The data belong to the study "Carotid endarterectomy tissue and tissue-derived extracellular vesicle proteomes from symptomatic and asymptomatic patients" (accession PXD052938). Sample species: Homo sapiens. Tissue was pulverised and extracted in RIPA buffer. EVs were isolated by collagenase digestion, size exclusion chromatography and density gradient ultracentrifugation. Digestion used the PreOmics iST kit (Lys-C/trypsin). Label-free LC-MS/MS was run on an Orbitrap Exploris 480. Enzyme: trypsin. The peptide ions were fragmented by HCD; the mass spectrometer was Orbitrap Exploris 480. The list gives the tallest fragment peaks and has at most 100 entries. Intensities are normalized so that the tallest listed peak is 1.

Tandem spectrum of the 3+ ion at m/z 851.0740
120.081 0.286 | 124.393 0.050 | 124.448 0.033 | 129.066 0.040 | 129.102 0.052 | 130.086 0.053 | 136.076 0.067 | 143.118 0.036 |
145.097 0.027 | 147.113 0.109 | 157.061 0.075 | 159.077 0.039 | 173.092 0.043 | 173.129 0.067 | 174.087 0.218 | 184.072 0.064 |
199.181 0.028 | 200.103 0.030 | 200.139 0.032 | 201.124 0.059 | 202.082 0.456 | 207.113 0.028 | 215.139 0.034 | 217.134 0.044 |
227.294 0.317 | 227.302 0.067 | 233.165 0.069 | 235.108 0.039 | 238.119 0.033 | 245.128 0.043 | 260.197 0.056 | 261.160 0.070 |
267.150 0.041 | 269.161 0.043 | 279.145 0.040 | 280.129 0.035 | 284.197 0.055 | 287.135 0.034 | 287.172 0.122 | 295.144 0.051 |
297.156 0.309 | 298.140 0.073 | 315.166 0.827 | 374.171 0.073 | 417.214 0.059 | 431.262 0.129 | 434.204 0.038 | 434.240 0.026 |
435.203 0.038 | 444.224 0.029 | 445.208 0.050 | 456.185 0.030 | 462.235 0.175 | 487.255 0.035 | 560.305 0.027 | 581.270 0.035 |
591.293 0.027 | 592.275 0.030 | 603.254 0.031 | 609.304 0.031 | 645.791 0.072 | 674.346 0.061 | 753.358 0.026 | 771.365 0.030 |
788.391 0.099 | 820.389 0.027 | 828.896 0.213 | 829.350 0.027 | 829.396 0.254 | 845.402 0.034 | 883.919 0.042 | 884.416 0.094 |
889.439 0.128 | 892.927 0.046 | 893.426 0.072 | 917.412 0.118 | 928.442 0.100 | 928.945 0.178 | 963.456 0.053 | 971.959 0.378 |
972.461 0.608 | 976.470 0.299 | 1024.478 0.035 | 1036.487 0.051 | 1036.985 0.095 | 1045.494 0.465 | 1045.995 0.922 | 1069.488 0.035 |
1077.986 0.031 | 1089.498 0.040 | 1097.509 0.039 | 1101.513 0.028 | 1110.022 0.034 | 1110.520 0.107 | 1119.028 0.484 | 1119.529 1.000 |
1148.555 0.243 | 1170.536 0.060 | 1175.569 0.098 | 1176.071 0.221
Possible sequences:
1. NSLFFSAQPFEITASTNNEGNLK, carrying a sodium ion in place of a proton (+21.982 Da) at an undetermined site (prob. 90%)
Protein: Apolipoprotein B-100 (APOB, P04114) | Residues: 3035-3057 | Taxon: Homo sapiens
Annotated peaks:
* 120.081 = immonium F
* 129.102 = y1-H2O
* 130.086 = y1-NH3
* 145.097 = internal TA-CO
* 147.113 = y1
* 159.077 = internal SA
* 173.092 = internal TA
* 173.129 = internal SL-CO
* 174.087 = a2
* 184.072 = b2-H2O
* 200.103 = internal AQ
* 201.124 = internal SL
* 202.082 = b2
* 207.113 = internal FS-CO
* 215.139 = internal IT
* 217.134 = internal PF-CO
* 233.165 = internal LF-CO
* 235.108 = internal FS
* 245.128 = internal PF
* 260.197 = y2
* 261.160 = internal LF
* 267.150 = internal FF-CO
* 287.135 = internal SAQ
* 287.172 = a3
* 295.144 = internal FF
* 297.156 = b3-H2O
* 298.140 = b3-NH3
* 315.166 = b3
* 431.262 = y4
* 434.204 = internal FSAQ
* 434.240 = a4
* 444.224 = b4-H2O
* 445.208 = b4-NH3
* 462.235 = b4
* 560.305 = y5
* 591.293 = b5-H2O
* 592.275 = b5-NH3
* 609.304 = b5
* 674.346 = y6
* 771.365 = y7-NH3
* 788.391 = y7
* 820.389 = y15-NH3++
* 828.896 = y15++
* 829.396 = y15++ isotope
* 845.402 = precursor-NH3+++
* 883.919 = y16-H2O++
* 884.416 = y16-NH3++
* 889.439 = y8
* 892.927 = y16++
* 893.426 = y16++ isotope
* 928.442 = y17++
* 928.945 = y17++ isotope
* 971.959 = y18++
* 972.461 = y18++ isotope
* 976.470 = y9
* 1036.487 = y19-H2O++
* 1036.985 = y19-NH3++
* 1045.494 = y19++
* 1045.995 = y19++ isotope
* 1110.022 = y20-H2O++
* 1110.520 = y20-NH3++
* 1119.028 = y20++
* 1119.529 = y20++ isotope
* 1148.555 = y11
* 1175.569 = y21++
* 1176.071 = y21++ isotope